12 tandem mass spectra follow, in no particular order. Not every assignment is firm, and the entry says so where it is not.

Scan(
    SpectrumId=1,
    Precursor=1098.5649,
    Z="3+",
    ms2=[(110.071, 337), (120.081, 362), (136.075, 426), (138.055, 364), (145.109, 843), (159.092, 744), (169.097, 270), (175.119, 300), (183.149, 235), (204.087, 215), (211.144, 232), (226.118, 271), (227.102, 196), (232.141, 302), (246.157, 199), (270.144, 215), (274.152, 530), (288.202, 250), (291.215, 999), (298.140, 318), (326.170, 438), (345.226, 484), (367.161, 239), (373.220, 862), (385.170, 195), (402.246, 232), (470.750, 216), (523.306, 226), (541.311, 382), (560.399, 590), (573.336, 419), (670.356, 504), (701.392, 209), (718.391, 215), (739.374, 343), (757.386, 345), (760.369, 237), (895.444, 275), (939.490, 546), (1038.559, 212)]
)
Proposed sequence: [+144.1021]-EVPAESVTVWIDPLDATQEYTEDLRK[+144.1021] as its M+1 isotope (prob. 90%)
Modifications: an iTRAQ 4-plex tag on the N-terminus and an iTRAQ 4-plex tag on K26; Share of listed intensity explained: 66%; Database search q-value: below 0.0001; Protein match: Golgi-resident adenosine 3',5'-bisphosphate 3'-phosphatase (Bpnt2, Q80V26); Location: 161-186
Ions assigned:
  291.215 y1
  373.220 b2
  145.109 whole tag
  159.092 imm W
  560.399 y3
  939.490 b8-H2O
  274.152 b1
  670.356 b5
  345.226 a2
  326.170 internal-IDP
  136.075 imm Y
  541.311 b4
  757.386 b6
  739.374 b6-H2O
  298.140 internal-PAE
  169.097 internal-PA
  183.149 internal-PL-CO
  211.144 internal-PL
  1038.559 b9-H2O
  246.157 a1
  385.170 internal-PAES

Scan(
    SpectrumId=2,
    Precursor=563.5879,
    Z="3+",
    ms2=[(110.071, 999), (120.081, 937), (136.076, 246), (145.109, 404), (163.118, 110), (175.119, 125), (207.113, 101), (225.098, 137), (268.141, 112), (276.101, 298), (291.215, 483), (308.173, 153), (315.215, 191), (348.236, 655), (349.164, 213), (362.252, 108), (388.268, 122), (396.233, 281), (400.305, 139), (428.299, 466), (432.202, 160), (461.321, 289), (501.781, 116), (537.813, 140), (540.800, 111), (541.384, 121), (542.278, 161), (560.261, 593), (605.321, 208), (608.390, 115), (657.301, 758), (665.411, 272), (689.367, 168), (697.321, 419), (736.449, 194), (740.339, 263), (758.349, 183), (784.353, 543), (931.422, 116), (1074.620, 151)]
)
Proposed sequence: [+144.1021]-YSFDTFSHQRPC[+57.0215] (prob. 90%)
Modifications: an iTRAQ 4-plex tag on the N-terminus and carbamidomethylation on C12; Precursor error: -6.9 ppm; Share of listed intensity explained: 58%; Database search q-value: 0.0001
Ions assigned:
  110.071 imm H
  120.081 imm F
  657.301 b4
  560.261 y4
  784.353 y6
  697.321 y5
  145.109 whole tag
  276.101 y2
  740.339 b5-H2O
  136.076 imm Y
  349.164 y5²⁺
  758.349 b5
  542.278 b3
  432.202 y3
  308.173 b1
  225.098 internal-SH
  931.422 y7

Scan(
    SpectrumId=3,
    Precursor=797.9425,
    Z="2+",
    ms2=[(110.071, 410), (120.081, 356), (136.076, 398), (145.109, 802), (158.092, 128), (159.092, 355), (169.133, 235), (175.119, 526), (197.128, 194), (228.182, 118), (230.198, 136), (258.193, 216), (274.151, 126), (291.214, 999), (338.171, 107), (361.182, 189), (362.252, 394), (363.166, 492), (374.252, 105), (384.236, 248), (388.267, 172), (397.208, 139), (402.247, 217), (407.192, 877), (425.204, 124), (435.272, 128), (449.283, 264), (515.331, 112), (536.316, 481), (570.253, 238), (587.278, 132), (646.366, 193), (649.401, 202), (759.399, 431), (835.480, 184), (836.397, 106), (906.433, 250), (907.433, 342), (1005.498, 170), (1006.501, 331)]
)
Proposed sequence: [+144.1021]-IGSLEDWLSSAK[+144.1021] as its M+1 isotope (prob. 99%)
Modifications: an iTRAQ 4-plex tag on the N-terminus and an iTRAQ 4-plex tag on K12; Share of listed intensity explained: 44%; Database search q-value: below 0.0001; Protein match: Probable cation-transporting ATPase 13A4 (Atp13a4, Q5XF90); Location: 151-162
Ions assigned:
  291.214 y1
  145.109 whole tag
  536.316 y4
  759.399 b6
  362.252 y2
  159.092 imm W
  449.283 y3
  384.236 b3-H2O
  402.247 b3
  258.193 b1
  649.401 y5
  835.480 y6
  230.198 a1
  515.331 b4
  374.252 a3

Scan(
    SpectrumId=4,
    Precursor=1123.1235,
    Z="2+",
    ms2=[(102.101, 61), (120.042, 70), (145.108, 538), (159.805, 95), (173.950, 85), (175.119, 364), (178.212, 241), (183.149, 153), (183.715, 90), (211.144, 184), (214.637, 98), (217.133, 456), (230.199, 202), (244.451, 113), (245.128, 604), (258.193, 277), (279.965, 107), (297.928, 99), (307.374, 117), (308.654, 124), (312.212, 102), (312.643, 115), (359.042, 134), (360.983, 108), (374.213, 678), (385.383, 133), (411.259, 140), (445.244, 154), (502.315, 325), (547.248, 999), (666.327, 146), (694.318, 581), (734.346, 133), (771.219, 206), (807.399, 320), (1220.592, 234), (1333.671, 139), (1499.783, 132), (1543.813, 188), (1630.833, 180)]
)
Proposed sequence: [+144.1021]-IPFISPLLSAQSISTGN[+0.9840]QAR (prob. 85%)
Modifications: an iTRAQ 4-plex tag on the N-terminus and deamidation on N17; Precursor error: +3.9 ppm; Share of listed intensity explained: 42%; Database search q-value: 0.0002; Protein match: Acrosin-binding protein (Acrbp, Q3V140); Location: 399-418
Ions assigned:
  374.213 y3
  145.108 whole tag
  175.119 y1
  502.315 b3
  807.399 y16-NH3²⁺
  258.193 b1
  1220.592 y12
  230.199 a1
  1543.813 y15
  1630.833 y16
  445.244 internal-PFIS
  411.259 internal-ISPL
  1333.671 y13
  734.346 y7

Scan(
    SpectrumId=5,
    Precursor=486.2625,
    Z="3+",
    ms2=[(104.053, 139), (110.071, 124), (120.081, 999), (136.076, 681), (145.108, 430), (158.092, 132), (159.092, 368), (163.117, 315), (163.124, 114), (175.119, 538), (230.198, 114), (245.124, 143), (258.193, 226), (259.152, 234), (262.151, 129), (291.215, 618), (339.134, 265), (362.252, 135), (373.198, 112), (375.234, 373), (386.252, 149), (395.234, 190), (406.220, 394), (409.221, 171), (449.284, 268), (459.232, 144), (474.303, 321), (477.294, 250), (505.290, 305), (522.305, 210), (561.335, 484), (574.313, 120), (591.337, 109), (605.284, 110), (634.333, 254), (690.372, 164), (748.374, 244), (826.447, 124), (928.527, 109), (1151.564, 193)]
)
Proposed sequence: [+144.1021]-NFVENFSVISR as its M+1 isotope (prob. 99%)
Modifications: an iTRAQ 4-plex tag on the N-terminus; Share of listed intensity explained: 50%; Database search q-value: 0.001; Protein match: Elongator complex protein 2 (Elp2, Q91WG4); Location: 471-481
Ions assigned:
  120.081 imm F
  175.119 y1
  561.335 y5
  145.108 whole tag
  406.220 b2
  375.234 y3
  474.303 y4
  505.290 b3
  634.333 b4
  477.294 a3
  748.374 b5
  259.152 b1
  245.124 y2-NH3
  158.092 y1-NH3
  262.151 y2

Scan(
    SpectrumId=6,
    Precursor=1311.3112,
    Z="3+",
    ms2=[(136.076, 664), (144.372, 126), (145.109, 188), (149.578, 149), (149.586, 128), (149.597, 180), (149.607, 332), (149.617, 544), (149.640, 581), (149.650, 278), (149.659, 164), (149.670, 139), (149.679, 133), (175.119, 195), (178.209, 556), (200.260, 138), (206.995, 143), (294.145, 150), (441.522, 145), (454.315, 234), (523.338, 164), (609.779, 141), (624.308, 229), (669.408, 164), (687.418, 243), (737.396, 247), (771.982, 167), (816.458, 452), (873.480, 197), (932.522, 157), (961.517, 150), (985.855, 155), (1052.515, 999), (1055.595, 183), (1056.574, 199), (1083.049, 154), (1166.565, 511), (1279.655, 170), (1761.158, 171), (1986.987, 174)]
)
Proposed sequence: [+144.1021]-LLTSQEGSLGSDYISSYSLYQNTLNPSMLGQYTR as its M+1 isotope (prob. 85%)
Modifications: an iTRAQ 4-plex tag on the N-terminus; Share of listed intensity explained: 48%; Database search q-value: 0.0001; Protein match: Dynein axonemal intermediate chain 4 (Dnai4, E9PYY5); Location: 104-137
Ions assigned:
  1052.515 y9
  136.076 imm Y
  1166.565 y10
  816.458 b6
  737.396 y6
  687.418 b5
  454.315 b3-H2O
  624.308 y5
  1056.574 b9-NH3
  873.480 b7
  175.119 y1
  145.109 whole tag
  1055.595 b9-H2O
  1279.655 y11
  669.408 b5-H2O

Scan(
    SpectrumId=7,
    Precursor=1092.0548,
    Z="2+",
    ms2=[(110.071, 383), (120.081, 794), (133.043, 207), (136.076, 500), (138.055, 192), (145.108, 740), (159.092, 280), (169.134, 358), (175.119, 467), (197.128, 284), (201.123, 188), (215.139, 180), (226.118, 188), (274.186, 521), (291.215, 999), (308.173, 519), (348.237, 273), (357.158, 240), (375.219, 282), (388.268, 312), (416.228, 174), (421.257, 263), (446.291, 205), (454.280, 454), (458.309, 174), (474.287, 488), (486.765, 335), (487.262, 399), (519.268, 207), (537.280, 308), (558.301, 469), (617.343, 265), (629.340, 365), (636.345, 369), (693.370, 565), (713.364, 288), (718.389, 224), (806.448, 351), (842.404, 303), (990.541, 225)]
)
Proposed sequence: [+144.1021]-YLYEEYLQAFTYYK[+144.1021] as its M+1 isotope (prob. 99%)
Modifications: an iTRAQ 4-plex tag on the N-terminus and an iTRAQ 4-plex tag on K14; Share of listed intensity explained: 41%; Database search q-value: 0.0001; Protein match: ATP-binding cassette sub-family D member 3 (Abcd3, P55096); Location: 161-174
Ions assigned:
  291.215 y1
  120.081 imm F
  145.108 whole tag
  274.186 y1-NH3
  308.173 b1
  136.076 imm Y
  454.280 y2
  842.404 b5
  713.364 b4
  617.343 y3
  421.257 b2
  718.389 y4

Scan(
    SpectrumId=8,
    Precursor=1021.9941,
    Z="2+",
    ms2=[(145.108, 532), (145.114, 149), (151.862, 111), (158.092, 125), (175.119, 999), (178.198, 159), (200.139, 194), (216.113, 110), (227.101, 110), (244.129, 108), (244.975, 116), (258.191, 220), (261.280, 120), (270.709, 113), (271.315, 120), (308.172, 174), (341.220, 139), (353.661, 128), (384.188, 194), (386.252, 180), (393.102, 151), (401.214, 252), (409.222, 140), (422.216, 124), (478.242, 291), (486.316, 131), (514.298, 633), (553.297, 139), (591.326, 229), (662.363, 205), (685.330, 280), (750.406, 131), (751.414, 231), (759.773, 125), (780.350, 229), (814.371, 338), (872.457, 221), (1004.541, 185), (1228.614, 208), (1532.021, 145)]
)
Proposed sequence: [+144.1021]-YTFEEIQQETDIPER as its M+1 isotope (prob. 99%)
Modifications: an iTRAQ 4-plex tag on the N-terminus; Share of listed intensity explained: 46%; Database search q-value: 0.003
Ions assigned:
  175.119 y1
  514.298 y4
  145.108 whole tag
  814.371 b5
  685.330 b4
  401.214 y3
  1228.614 y10
  384.188 y3-NH3
  308.172 b1
  409.222 b2
  158.092 y1-NH3

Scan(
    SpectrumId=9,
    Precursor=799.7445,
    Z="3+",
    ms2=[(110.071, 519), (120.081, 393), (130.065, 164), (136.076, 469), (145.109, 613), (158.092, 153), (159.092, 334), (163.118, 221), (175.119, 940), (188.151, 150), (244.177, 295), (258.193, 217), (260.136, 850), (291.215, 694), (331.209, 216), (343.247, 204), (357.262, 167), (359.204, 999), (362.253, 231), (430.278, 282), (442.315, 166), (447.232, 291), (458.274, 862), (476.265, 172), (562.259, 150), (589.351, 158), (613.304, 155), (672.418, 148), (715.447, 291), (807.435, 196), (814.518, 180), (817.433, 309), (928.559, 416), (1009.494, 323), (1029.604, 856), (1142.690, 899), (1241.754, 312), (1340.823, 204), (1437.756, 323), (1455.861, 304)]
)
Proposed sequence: [+144.1021]-ISMINNP[+15.9949]SQEISDSSTPIFR as its M+1 isotope (prob. 45%)
Ions assigned:
  175.119 y1
  145.109 whole tag
  120.081 imm F
  1009.494 y9
  817.433 b6
  258.193 b1
  807.435 y7
  476.265 b3
  589.351 b4
  158.092 y1-NH3

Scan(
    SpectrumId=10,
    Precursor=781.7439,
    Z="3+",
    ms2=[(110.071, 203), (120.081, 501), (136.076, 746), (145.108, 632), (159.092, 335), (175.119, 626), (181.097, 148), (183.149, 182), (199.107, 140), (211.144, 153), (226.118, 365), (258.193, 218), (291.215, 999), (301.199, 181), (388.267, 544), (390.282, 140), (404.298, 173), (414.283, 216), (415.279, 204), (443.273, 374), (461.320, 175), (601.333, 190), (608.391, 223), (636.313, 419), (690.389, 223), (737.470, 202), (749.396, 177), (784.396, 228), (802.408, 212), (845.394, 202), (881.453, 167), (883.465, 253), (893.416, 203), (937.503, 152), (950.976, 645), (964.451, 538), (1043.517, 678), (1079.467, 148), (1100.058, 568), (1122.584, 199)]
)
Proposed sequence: not identified

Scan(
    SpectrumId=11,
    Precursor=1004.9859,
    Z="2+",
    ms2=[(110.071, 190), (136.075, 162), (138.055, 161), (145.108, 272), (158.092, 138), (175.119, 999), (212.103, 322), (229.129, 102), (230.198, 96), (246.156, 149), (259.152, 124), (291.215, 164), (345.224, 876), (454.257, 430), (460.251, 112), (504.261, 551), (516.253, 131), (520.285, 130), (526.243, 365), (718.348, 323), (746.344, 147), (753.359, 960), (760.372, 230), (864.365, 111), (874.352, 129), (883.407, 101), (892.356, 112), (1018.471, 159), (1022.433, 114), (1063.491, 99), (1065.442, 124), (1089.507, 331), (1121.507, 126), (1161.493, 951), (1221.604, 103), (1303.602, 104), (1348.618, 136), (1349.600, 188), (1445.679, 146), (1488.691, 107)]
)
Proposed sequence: [+144.1021]-IMDPNIVGNEHYDVAR with a sodium ion in place of a proton (+21.982 Da); the site is not settled (prob. 40%)
Ions assigned:
  175.119 y1
  345.224 y3
  526.243 b3
  145.108 whole tag
  760.372 y6
  110.071 imm H
  136.075 imm Y
  246.156 y2
  158.092 y1-NH3
  460.251 y4
  229.129 y2-NH3
  230.198 a1

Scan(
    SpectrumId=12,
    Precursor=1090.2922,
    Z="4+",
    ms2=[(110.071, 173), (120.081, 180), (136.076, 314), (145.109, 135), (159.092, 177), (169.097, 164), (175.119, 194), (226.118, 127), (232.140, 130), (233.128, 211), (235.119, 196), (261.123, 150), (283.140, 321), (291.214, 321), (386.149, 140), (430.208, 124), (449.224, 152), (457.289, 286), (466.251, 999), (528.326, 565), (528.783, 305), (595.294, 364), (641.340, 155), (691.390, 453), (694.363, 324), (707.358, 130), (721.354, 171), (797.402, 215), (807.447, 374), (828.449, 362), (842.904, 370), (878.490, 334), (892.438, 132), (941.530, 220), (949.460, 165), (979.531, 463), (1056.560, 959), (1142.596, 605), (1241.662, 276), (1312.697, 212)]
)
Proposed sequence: [+144.1021]-ALQAYHLDPQC[+57.0215]WGVNVQPYSGSPANFAVYTALVEPHGR as its M+1 isotope (prob. 95%)
Modifications: an iTRAQ 4-plex tag on the N-terminus and carbamidomethylation on C11; Share of listed intensity explained: 94%; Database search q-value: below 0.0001; Protein match: Serine hydroxymethyltransferase, cytosolic (Shmt1, P50431); Location: 94-131
Ions assigned:
  466.251 y4
  1056.560 b8
  1142.596 y10
  528.326 b4
  979.531 y9
  691.390 b5
  807.447 y7
  842.904 b13²⁺
  595.294 y5
  828.449 b6
  878.490 y8
  694.363 y6
  283.140 internal-PAN
  136.076 imm Y
  528.783 b8²⁺
  457.289 b3
  1241.662 y11
  941.530 b7
  1312.697 y12
  233.128 internal-PY-CO
  235.119 internal-PH
  175.119 y1
  120.081 imm F
  159.092 imm W
  110.071 imm H
  721.354 b11²⁺
  949.460 b15²⁺
  169.097 internal-PA
  641.340 b10²⁺
  449.224 y4-NH3
  261.123 internal-PY
  386.149 internal-PQC[+57.0215]
  145.109 whole tag
  892.438 b14²⁺
  232.140 y2
  226.118 internal-PQ
  430.208 internal-PANF

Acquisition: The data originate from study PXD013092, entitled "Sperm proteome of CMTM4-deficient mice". In terms of species, the sample is from Mus musculus. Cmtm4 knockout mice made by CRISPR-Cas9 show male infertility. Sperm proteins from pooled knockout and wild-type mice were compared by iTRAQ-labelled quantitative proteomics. The sample: material: sperm; itraq mix: Cmtm4 knockout and wild type. The digest was prepared with trypsin. Measurements were performed with Q Exactive as the instrument.